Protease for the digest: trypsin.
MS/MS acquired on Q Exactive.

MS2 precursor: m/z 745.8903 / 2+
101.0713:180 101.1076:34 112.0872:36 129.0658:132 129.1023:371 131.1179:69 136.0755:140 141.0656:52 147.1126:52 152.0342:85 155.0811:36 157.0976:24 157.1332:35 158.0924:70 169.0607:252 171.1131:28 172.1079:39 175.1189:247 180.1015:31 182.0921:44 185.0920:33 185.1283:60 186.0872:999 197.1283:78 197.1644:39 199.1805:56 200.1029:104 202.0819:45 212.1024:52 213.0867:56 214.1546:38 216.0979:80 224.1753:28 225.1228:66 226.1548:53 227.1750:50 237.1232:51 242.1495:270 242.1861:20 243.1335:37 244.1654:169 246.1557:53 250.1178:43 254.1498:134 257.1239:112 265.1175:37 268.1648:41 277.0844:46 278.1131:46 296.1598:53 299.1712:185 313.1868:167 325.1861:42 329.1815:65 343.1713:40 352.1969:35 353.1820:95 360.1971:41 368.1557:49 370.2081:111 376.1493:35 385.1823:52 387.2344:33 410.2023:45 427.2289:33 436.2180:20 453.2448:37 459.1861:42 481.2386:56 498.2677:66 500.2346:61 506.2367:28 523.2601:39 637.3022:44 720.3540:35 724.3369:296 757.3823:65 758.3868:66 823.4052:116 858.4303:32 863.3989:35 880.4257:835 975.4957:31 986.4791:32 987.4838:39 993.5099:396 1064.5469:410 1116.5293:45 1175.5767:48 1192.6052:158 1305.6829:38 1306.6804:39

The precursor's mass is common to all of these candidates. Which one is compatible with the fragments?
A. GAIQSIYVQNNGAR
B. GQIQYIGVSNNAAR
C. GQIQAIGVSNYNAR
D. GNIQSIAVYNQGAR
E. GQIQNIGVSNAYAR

GQIQAIGVSNYNAR, candidate C.

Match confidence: 99%
Interpreted peaks: 175.1189 [y1] | 246.1557 [y2] | 360.1971 [y3] | 523.2601 [y4] | 637.3022 [y5] | 724.3369 [y6] | 823.4052 [y7] | 880.4257 [y8] | 993.5099 [y9] | 1064.5469 [y10] | 1192.6052 [y11] | 1305.6829 [y12] | 186.0872 [b2] | 299.1712 [b3] | 427.2289 [b4] | 498.2677 [b5] | 343.1713 [y3-NH3] | 506.2367 [y4-NH3] | 863.3989 [y8-NH3] | 975.4957 [y9-H2O] | 1175.5767 [y11-NH3] | 169.0607 [b2-NH3] | 410.2023 [b4-NH3] | 481.2386 [b5-NH3] | 158.0924 [a2] | 129.1023 [int. GV-CO] | 157.0976 [int. GV] | 157.1332 [int. AI-CO] | 171.1131 [int. IG] | 172.1079 [int. QA-CO] | 185.1283 [int. AI] | 200.1029 [int. QA] | 202.0819 [int. SN] | 214.1546 [int. QI-CO] | 242.1495 [int. QI] | 250.1178 [int. NY-CO] | 278.1131 [int. NY] | 313.1868 [int. IQA] | 370.2081 [int. QIQ] | 101.0713 [imm(Q)] | 112.0872 [imm(R-NH3)] | 136.0755 [imm(Y)] | 1306.6804 [y12 iso1]